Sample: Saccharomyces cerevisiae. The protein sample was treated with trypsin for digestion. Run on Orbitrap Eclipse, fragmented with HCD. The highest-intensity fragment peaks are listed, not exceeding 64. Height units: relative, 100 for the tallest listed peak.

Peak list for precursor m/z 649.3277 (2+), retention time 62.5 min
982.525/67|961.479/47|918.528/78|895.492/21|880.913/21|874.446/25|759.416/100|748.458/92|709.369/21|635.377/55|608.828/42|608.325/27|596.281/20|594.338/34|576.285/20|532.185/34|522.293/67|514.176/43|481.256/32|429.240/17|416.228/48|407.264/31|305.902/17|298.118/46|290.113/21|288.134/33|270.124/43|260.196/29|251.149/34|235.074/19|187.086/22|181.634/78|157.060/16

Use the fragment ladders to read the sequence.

The precursor m/z of 649.3277 at charge 2+ translates to a neutral mass of 1296.641 Da.

y ions: C-terminus first, starting mass water plus a proton (19.018):
y2 260.196: +241.178 = perhaps K + L/I (order unknown)
y3 407.264: +147.068 = F
y4 522.293: +115.029 = D
y5 635.377: +113.084 = L/I
y6 748.458: +113.081 = L/I
y7 895.492: +147.034 = M(+15.99)
y8 982.525: +87.033 = S
Subtracting the last y ion from MH+: 315.12 = perhaps E + W (order unknown)

Putting the steps together: [gap 315.12]SM(ox)LLDF[gap 241.178]. This is not a full sequence. L = Leu or Ile.

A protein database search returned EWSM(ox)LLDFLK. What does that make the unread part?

EW accounts for the 315.12 gap (calc. 315.122).
LK accounts for the 241.178 gap (calc. 241.179).
Peptide mass: 1296.642 Da (calculated).

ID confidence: high, 99%
Peak assignments: 260.196 (y2), 288.134 (a2), 298.118 (b2-H2O), 407.264 (y3), 522.293 (y4), 532.185 (b4-H2O), 635.377 (y5), 748.458 (y6), 895.492 (y7), 918.528 (y8-CH4SO), 982.525 (y8)